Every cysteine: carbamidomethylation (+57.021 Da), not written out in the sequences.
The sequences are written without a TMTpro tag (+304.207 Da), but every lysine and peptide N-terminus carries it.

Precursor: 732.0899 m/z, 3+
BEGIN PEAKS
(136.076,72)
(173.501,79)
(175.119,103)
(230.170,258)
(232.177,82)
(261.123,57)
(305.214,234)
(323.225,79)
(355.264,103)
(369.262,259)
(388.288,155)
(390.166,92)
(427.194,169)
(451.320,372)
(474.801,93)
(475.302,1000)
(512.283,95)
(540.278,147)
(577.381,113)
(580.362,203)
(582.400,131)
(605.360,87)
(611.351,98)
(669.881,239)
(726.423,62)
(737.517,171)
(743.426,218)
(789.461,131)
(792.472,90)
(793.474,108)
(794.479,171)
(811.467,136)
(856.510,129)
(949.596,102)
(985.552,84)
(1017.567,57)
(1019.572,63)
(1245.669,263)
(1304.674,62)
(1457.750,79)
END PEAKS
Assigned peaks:
b3^2+	475.302
y1	451.320
y7	1245.669
b1^2+	369.262
b6^2+	669.881
intact tag	305.214
y3	743.426
y2	580.362
b1	737.517
y4	856.510
b3	949.596
int PYE	390.166
b5^2+	605.360
y5	985.552
y9	1457.750
immonium Y	136.076
b7^2+	726.423
int PY	261.123
Possible peptides:
1. KPDPYELYEK (0.99)
Modifications: only the fixed ones
Chemical formula: C84[13C]21H163N15[15N]6O28
Matched intensity: 60%
Protein match: Membrane-associated guanylate kinase, WW and PDZ domain-containing protein 2 (Magi2, O88382)
Protein positions: 739-748
Observed mass: 2193.248 Da

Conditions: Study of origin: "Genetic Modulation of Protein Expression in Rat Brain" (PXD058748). Biological source: Rattus norvegicus. Conditions of this sample: material: whole brain. Digestion: trypsin. Tandem mass spectra were obtained on Orbitrap Fusion by means of HCD fragmentation.